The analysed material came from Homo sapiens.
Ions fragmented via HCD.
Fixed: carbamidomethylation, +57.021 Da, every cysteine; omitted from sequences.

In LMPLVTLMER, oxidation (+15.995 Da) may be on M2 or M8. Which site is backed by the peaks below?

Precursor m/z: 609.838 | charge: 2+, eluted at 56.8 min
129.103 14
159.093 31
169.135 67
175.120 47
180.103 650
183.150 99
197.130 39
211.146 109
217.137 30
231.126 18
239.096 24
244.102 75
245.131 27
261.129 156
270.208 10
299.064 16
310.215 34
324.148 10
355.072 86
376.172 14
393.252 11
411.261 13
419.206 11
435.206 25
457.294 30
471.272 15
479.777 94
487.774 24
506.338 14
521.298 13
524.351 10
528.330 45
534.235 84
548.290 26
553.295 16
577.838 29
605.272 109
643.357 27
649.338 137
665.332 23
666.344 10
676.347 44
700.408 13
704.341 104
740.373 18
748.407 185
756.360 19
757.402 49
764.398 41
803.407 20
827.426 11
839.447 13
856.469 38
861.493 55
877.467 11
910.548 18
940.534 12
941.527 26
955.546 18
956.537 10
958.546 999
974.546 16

The evidence from b2 at 261.129, y6 at 748.407 and y8 at 958.546 fits M2 and not M8. The site of modification is M2; the peptide is LM[Oxidation]PLVTLMER.

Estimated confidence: very strong, 99%
Ions assigned: y1 at 175.120, y3 at 435.206, y4 at 548.290, y5 at 649.338, y6 at 748.407, y7 at 861.493, y8 at 958.546, y8++ at 479.777, y9++ at 553.295, b2 at 261.129, b4 at 471.272, y8-H2O at 940.534, y8-NH3 at 941.527, y9-CH4SO++ at 521.298, b2-CH4SO at 197.130, b5-CH4SO at 506.338, precursor-CH4SO++ at 577.838, internal-PL-CO at 183.150, internal-PL at 211.146, internal-PLV at 310.215, internal-PLVT at 411.261, internal-PLVTL at 524.351